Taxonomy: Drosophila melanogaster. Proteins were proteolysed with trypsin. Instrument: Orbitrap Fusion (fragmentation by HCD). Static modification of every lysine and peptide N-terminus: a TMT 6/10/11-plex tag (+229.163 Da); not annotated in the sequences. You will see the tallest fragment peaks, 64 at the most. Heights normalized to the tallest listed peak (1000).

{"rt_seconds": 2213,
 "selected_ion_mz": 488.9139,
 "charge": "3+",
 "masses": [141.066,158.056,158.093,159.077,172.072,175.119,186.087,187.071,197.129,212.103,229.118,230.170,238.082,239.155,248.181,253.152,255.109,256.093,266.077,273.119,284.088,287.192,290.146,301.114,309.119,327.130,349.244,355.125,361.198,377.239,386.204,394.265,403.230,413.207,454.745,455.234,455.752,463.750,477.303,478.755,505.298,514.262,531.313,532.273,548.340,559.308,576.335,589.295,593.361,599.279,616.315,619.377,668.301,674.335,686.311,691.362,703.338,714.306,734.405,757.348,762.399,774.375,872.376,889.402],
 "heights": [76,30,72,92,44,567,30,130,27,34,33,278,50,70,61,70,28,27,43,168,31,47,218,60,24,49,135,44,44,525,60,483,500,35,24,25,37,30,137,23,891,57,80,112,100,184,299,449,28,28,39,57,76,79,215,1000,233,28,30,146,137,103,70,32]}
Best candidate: FQADANGEIDR [very high]
PTMs: only the fixed ones
Molecular formula: C59[13C]4H98N17[15N]O22
Precursor error: -0.6 ppm
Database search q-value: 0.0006
Source protein: Laminin subunit gamma-1 (LanB2, P15215)
Residues: 1142-1152
Precursor neutral mass: 1463.720 Da
Residues whose order the peaks leave open: none
Assignments: 158.09 y1-NH3, 159.08 internal AD-CO, 172.07 internal NG, 175.12 y1, 186.09 internal AN, 187.07 internal AD, 229.12 internal ID, 230.17 tag ion, 273.12 y2-NH3, 290.15 y2, 301.11 internal DAN, 349.24 a1, 377.24 b1, 386.20 y3-NH3, 403.23 y3, 477.30 a2, 505.30 b2, 514.26 y4-H2O, 532.27 y4, 548.34 a3, 559.31 b3-NH3, 576.34 b3, 589.30 y5, 674.34 b4-NH3, 686.31 y6-NH3, 691.36 b4, 703.34 y6, 734.41 a5, 757.35 y7-NH3, 762.40 b5, 774.38 y7, 872.38 y8-NH3, 889.40 y8